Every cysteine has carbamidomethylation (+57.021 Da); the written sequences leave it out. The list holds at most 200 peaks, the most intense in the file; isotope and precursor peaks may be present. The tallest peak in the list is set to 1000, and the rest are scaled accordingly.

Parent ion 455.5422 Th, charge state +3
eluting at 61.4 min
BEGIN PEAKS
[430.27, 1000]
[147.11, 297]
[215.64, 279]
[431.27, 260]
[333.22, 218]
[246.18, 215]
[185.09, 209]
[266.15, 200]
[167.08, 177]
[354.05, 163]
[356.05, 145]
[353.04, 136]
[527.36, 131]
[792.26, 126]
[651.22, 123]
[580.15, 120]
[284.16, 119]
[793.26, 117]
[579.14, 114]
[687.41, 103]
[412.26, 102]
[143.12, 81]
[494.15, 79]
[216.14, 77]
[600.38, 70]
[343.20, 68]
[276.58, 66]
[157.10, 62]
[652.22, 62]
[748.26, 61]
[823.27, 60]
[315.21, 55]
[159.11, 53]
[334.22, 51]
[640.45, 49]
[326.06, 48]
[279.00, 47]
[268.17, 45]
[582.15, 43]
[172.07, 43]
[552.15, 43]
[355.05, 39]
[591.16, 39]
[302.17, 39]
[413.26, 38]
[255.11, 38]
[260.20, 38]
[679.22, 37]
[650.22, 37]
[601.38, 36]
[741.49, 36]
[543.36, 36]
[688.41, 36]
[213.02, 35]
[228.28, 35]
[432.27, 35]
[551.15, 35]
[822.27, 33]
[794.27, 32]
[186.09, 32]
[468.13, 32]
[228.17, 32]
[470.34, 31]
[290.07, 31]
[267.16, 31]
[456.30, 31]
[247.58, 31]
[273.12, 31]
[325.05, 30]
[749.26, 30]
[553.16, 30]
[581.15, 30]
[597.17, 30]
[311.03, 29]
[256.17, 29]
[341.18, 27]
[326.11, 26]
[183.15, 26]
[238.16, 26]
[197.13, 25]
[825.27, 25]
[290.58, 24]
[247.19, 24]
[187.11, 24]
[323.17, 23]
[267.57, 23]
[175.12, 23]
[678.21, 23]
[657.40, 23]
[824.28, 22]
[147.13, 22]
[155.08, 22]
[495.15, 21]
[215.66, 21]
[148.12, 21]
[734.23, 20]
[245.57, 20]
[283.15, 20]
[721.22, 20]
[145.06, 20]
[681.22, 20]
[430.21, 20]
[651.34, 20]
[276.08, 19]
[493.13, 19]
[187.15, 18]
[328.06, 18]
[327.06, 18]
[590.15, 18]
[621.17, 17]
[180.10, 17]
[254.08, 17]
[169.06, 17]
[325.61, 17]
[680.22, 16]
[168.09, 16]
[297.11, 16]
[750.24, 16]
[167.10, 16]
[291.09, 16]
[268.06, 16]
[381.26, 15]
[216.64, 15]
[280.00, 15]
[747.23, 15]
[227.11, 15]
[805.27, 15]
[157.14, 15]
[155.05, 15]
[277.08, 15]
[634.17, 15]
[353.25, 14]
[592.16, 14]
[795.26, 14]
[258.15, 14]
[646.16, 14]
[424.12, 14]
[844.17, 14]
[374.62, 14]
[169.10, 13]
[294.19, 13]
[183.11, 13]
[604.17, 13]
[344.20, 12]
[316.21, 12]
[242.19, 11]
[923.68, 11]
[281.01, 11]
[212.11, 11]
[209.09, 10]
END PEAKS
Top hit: GQNPEVSGIPSVK with an iron(III) ion in place of three protons (+52.911 Da) (unlocalised) - 90%
Neutral mass: 1363.605 Da
Explained peaks: y1 147.11, y1 13C 148.12, b2-NH3 169.06, y4++ 215.64, y4++ 13C 216.14, y4++ 13C2 216.64, y2-H2O 228.17, y2 246.18, y2 13C 247.19, int(SGI) 258.15, int(PSV-H2O) 266.15, int(PSV-H2O) 13C 267.16, int(GIP) 268.17, int(PSV) 284.16, y3-H2O 315.21, y3-H2O 13C 316.21, y3 333.22, y3 13C 334.22, y4-H2O 412.26, y4-H2O 13C 413.26, y4 430.27, y4 13C 431.27, y4 13C2 432.27, int(NPE(fe)V) 493.13, y5 543.36, b5 579.14, y6 600.38, y6 13C 601.38, a6 650.22, b6 678.21, y7 687.41, y7 13C 688.41, b7-H2O 747.23, a8 794.27, b8 822.27

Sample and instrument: In terms of species, the sample is from Bombyx mori. Enzyme: trypsin. Data were collected with HCD fragmentation on Orbitrap Exploris 480.